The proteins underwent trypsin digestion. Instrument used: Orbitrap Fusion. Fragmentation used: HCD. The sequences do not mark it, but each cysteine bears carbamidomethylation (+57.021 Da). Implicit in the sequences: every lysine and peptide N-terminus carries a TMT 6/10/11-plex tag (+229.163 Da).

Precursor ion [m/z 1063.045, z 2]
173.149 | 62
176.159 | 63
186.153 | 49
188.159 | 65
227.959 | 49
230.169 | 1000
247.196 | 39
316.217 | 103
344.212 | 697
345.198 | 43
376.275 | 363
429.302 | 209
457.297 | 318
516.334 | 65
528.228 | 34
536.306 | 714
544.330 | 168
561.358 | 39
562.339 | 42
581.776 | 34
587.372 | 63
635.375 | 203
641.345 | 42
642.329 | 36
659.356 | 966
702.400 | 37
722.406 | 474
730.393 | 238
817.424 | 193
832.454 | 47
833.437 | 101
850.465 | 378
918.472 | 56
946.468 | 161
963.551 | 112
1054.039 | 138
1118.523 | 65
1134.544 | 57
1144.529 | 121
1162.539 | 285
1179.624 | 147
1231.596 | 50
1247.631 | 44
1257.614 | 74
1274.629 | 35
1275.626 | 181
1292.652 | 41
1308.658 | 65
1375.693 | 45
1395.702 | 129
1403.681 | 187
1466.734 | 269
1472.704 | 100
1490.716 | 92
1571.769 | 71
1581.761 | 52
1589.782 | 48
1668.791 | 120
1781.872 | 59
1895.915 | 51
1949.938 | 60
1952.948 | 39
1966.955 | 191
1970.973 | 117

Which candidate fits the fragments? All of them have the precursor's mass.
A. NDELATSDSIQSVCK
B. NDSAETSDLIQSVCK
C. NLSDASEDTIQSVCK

C: NLSDASEDTIQSVCK.

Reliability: firm
Interpreted peaks: 230.169 [cleaved tag], 659.356 [b4], 536.306 [y2], 344.212 [b1], 722.406 [y4], 850.465 [y5], 376.275 [y1], 457.297 [b2], 1162.539 [b9], 1466.734 [y11], 730.393 [b5], 429.302 [a2], 635.375 [y3], 817.424 [b6], 1403.681 [b11], 1275.626 [b10], 544.330 [b3], 946.468 [b7], 1179.624 [y8], 1054.039 [prec-H2O^2], 1395.702 [y10], 1144.529 [b9-H2O], 1668.791 [y13], 963.551 [y6], 316.217 [a1], 833.437 [y5-NH3], 1472.704 [b12-H2O], 1490.716 [b12], 1257.614 [b10-H2O], 1571.769 [b13-H2O], 1308.658 [y9], 516.334 [a3], 1781.872 [y14], 1134.544 [a9], 918.472 [a7], 1581.761 [y12], 1589.782 [b13], 832.454 [y5-H2O], 1375.693 [a11], 1247.631 [a10], 641.345 [b4-H2O], 702.400 [a5], 642.329 [b4-NH3]